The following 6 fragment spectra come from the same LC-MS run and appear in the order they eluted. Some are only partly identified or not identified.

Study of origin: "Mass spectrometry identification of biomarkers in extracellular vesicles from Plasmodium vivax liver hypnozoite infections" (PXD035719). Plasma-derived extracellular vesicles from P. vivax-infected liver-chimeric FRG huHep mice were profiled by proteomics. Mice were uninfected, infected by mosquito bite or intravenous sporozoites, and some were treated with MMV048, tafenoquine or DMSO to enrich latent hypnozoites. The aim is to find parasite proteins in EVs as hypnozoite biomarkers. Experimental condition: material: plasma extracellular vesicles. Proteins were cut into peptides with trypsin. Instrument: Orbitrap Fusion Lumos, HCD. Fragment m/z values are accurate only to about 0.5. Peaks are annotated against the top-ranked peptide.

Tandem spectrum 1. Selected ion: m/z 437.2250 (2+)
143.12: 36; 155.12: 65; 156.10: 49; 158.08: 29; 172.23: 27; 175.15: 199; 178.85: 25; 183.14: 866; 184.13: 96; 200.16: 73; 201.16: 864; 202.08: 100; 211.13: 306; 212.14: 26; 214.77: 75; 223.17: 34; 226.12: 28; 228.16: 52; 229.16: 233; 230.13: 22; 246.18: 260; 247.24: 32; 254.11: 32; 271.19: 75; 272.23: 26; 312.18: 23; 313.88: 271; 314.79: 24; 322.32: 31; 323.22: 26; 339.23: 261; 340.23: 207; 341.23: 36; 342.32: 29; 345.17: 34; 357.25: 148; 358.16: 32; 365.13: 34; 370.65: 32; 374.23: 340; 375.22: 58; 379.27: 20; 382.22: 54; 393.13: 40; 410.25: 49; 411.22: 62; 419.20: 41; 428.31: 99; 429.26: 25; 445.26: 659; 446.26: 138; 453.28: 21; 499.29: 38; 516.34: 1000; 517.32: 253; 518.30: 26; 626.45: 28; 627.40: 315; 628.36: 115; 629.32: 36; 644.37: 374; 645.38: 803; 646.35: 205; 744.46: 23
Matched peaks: 175.15 [y1], 246.18 [y2], 374.23 [y3], 445.26 [y4], 516.34 [y5], 645.38 [y6], 744.46 [y7], 229.16 [b2], 158.08 [y1-NH3], 228.16 [y2-H2O], 357.25 [y3-NH3], 499.29 [y5-NH3], 211.13 [b2-H2O], 411.22 [b4-H2O], 201.16 [a2], 375.22 [y3 isotope], 446.26 [y4 isotope], 517.32 [y5 isotope], 646.35 [y6 isotope]
First choice: EVQ[+0.9840]AAQAR
Confidence: leaning
Next best: EVQAAQ[+0.9840]AR, doubtful

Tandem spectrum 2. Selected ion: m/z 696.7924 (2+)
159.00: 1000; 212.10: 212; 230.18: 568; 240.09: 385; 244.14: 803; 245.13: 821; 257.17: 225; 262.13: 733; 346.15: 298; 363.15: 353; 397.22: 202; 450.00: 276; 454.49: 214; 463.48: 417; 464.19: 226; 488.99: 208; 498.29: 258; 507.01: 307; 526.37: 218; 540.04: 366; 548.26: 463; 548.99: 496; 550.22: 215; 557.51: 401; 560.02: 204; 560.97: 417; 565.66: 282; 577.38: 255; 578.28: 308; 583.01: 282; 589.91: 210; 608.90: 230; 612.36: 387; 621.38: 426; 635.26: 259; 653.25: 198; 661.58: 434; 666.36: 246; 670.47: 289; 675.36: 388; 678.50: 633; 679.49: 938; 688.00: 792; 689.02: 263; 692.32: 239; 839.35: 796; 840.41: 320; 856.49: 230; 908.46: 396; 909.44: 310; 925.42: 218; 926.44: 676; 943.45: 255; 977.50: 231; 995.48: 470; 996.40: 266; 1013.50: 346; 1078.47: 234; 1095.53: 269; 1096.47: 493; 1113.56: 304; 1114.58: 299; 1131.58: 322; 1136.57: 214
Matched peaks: 262.13 [y2], 363.15 [y3], 450.00 [y4], 1136.57 [y11], 257.17 [b2], 856.49 [b8], 943.45 [b9], 1131.58 [b11], 666.36 [y6-H2O], 240.09 [b2-NH3], 577.38 [b5-H2O], 578.28 [b5-NH3], 635.26 [b6-NH3], 692.32 [b7-NH3], 925.42 [b9-H2O], 688.00 [precursor-H2O^2]
First choice: QQNSHGGFSSTQD
Confidence: fairly confident

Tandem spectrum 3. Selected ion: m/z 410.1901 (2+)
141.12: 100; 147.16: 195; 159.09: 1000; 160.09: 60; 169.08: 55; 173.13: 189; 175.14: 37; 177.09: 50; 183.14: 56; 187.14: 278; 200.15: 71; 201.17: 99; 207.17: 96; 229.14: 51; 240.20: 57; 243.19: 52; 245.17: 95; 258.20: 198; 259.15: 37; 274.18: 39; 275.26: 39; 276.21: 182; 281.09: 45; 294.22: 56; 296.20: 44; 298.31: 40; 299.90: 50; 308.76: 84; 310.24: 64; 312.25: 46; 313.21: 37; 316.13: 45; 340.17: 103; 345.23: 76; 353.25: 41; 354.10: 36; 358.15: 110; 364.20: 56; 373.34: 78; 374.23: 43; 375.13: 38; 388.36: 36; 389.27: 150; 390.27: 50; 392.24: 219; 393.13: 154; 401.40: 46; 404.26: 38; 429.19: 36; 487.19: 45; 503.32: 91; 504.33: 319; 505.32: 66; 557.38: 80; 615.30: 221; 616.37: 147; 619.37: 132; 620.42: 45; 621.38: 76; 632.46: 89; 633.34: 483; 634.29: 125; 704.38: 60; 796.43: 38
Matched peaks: 147.16 [y1], 276.21 [y2], 389.27 [y3], 504.33 [y4], 633.34 [y5], 704.38 [y6], 187.14 [b2], 316.13 [b3], 258.20 [y2-H2O], 615.30 [y5-H2O], 169.08 [b2-H2O], 159.09 [a2], 390.27 [y3 isotope], 505.32 [y4 isotope], 634.29 [y5 isotope]
First choice: DAEDLQ[+0.9840]K
Confidence: confident

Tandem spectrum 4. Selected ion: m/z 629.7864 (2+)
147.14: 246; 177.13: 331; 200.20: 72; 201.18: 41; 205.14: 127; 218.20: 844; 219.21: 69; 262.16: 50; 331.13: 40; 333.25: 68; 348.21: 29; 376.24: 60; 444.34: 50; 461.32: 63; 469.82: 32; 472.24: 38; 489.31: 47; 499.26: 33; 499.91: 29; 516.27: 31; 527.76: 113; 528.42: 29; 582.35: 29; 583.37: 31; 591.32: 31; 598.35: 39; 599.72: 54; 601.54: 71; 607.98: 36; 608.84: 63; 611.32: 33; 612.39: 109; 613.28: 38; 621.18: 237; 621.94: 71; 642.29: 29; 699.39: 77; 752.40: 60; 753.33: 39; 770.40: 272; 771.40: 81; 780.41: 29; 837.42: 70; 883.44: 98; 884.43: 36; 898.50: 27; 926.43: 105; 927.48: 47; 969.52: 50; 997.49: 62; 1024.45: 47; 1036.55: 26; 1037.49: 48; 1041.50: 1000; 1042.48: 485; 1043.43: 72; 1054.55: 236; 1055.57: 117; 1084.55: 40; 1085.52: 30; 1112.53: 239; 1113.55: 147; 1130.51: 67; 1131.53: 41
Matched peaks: 147.14 [y1], 218.20 [y2], 333.25 [y3], 598.35 [y5], 699.39 [y6], 770.40 [y7], 883.44 [y8], 997.49 [y9], 499.26 [y9^2], 1054.55 [y10], 527.76 [y10^2], 205.14 [b2], 262.16 [b3], 376.24 [b4], 489.31 [b5], 926.43 [b9], 1041.50 [b10], 1112.53 [b11], 200.20 [y2-H2O], 752.40 [y7-H2O], 1036.55 [y10-H2O], 1037.49 [y10-NH3], 472.24 [b5-NH3], 1024.45 [b10-NH3], 177.13 [a2], 348.21 [a4], 461.32 [a5], 898.50 [a9], 1084.55 [a11], 621.18 [precursor-H2O^2], 771.40 [y7 isotope], 884.43 [y8 isotope], 927.48 [b9 isotope], 1042.48 [b10 isotope], 1055.57 [y10 isotope], 1113.55 [b11 isotope]
First choice: GFGNIATNEDAK plus a sodium ion in place of a proton (+21.982 Da), site not determined
Confidence: fairly confident

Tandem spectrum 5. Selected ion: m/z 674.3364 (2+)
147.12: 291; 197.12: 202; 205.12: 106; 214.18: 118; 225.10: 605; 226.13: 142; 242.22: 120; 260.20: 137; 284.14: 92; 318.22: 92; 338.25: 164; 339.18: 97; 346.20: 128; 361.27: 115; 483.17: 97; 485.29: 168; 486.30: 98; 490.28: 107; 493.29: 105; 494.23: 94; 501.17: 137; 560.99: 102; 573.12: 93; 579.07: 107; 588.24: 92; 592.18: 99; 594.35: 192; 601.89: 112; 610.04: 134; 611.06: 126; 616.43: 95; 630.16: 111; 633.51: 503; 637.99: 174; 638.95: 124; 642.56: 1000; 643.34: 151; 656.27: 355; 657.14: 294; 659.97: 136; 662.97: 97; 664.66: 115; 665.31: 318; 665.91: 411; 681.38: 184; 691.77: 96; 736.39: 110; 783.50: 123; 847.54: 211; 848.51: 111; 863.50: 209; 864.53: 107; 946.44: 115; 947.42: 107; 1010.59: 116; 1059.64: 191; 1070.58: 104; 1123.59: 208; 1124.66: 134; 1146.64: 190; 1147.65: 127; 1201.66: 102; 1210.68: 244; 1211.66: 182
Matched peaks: 147.12 [y1], 260.20 [y2], 361.27 [y3], 490.28 [y4], 863.50 [y7], 1010.59 [y8], 1123.59 [y9], 1210.68 [y10], 225.10 [b2], 338.25 [b3], 485.29 [b4], 1201.66 [b10], 242.22 [y2-H2O], 1070.58 [b9-H2O], 197.12 [a2], 665.31 [precursor-H2O^2], 864.53 [y7 isotope], 1124.66 [y9 isotope], 1211.66 [y10 isotope]
First choice: HSLM[+15.9949]PM[+31.9898]LETLK
Confidence: fairly confident

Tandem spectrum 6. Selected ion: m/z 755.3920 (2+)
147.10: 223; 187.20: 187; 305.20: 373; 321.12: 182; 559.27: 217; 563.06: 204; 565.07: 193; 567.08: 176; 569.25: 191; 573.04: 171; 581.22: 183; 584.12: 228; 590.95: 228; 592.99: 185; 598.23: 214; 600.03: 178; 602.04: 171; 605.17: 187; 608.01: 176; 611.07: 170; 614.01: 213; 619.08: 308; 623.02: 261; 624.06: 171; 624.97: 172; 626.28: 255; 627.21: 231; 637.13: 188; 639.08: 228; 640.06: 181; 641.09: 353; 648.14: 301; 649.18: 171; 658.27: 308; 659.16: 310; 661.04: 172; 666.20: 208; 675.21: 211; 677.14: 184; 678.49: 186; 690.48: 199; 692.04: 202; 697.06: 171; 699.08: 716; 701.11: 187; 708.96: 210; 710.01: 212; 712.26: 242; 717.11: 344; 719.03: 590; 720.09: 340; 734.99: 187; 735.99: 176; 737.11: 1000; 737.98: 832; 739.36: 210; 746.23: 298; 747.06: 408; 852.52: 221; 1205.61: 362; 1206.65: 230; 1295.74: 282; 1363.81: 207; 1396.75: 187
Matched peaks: 147.10 [y1], 305.20 [y3], 626.28 [y6], 739.36 [y7], 852.52 [y8], 590.95 [y11^2], 1295.74 [y12], 648.14 [y12^2], 1396.75 [y13], 699.08 [y13^2], 559.27 [b5], 658.27 [b6], 1205.61 [b11], 1363.81 [b13], 187.20 [a2], 746.23 [precursor-H2O^2], 1206.65 [b11 isotope]
First choice: ITDNDVLIAIDSAK with a sodium ion in place of a proton (+21.982 Da); the site is not settled
Confidence: fairly confident